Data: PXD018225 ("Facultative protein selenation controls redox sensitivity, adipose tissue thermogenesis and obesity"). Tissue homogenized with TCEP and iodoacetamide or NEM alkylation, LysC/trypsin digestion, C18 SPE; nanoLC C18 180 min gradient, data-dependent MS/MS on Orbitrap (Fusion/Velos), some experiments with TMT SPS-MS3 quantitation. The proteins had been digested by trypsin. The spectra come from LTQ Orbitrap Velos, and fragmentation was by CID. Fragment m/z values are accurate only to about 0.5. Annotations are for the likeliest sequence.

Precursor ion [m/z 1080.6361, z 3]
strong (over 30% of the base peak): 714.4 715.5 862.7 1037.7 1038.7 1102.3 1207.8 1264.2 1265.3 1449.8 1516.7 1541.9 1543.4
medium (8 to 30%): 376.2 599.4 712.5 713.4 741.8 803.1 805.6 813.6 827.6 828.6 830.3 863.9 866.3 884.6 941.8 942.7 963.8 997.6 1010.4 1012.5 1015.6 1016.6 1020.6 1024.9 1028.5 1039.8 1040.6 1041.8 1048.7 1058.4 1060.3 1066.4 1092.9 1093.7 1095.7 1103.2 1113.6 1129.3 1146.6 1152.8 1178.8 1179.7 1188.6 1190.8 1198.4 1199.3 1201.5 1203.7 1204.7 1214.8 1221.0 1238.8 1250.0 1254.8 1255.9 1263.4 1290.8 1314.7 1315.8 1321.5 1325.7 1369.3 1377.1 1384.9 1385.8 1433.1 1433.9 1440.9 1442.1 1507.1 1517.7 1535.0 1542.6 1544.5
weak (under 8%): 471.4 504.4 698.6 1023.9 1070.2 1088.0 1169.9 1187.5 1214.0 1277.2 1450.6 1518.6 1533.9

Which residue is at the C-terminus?
Lysine, K.

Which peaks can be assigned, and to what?
- y1 +K[TMT6plex], 376.2
- y2 +Q, 504.4
- y4 +PL, 714.4
- y5 +I, 827.6
- y7 +PL, 1037.7
- y10++ +QSK[TMT6plex], 805.6
- y11++ +N, 862.7
- y13++ +SD, 963.8
- y16++ +MWL, 1178.8
- y19++ +LTA, 1321.5
- y21++ +QQ, 1449.8
- b2 +[TMT6plex]-LQ, 471.4
- b4 +QL, 712.5
- b5 +T, 813.6
- b6 +A, 884.6
- b7 +M, 1015.6
- b8 +W, 1201.5
- b9 +L, 1314.7
- b11 +SD, 1516.7
- b15++, 1102.3
- b21++, 1433.1
- y16-H2O++, 1169.9
- b7-H2O, 997.6
- b18-H2O++, 1254.8
- b3 or y3-H2O, 599.4
- y4 13C, 715.5
- b7 13C, 1016.6
- y7 13C, 1038.7
- b11 13C, 1517.7

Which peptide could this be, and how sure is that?
[TMT6plex]-LQQLTAMWLSDNQSK[TMT6plex]PLIPLQK[TMT6plex]
Confidence: 99%